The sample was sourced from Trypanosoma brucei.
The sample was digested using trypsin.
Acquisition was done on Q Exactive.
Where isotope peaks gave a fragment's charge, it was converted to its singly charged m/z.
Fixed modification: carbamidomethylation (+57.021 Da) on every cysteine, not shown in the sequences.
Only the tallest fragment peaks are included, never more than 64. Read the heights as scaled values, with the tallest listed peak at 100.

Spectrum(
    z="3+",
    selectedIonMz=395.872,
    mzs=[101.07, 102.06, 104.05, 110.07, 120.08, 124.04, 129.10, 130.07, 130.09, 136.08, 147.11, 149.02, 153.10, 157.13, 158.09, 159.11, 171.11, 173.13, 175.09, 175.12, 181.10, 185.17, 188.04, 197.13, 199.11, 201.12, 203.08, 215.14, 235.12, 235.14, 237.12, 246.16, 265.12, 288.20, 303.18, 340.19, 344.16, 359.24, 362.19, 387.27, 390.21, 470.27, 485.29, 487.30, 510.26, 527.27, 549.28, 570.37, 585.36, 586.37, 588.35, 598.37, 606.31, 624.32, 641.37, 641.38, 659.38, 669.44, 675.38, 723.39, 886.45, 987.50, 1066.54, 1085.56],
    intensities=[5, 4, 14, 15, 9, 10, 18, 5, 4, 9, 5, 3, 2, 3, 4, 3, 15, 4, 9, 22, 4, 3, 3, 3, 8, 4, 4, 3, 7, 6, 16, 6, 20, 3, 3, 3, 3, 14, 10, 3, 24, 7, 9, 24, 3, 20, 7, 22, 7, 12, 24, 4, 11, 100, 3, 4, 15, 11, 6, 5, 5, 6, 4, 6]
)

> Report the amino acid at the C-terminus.
Arginine, R.

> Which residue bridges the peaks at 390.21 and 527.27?
Gap of 137.06 observed, consistent with residue mass 137.06 for histidine (H).

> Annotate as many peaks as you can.
175.12 y1 +R; 303.18 y3 +AG; 390.21 y4 +S; 527.27 y5 +H; 624.32 y6 +P; 723.39 y7 +V; 886.45 y8 +Y; 987.50 y9 +T; 199.11 b2 +TP; 158.09 y1-NH3; 606.31 y6-H2O; 1066.54 y10-H2O; 181.10 b2-H2O; 171.11 a2; 197.13 int(VP); 235.12 int(PH); 237.12 int(TY-CO); 265.12 int(TY); 110.07 imm. H; 136.08 imm. Y

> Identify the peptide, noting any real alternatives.
TPTYVPHSAGR
Posterior probability: 0.98

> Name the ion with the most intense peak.
The peak at m/z 624.32 is y6: the last 6 residues (PHSAGR), charge 1+.

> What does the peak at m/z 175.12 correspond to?
m/z 175.12 is y1: the last residue (R), charge 1+.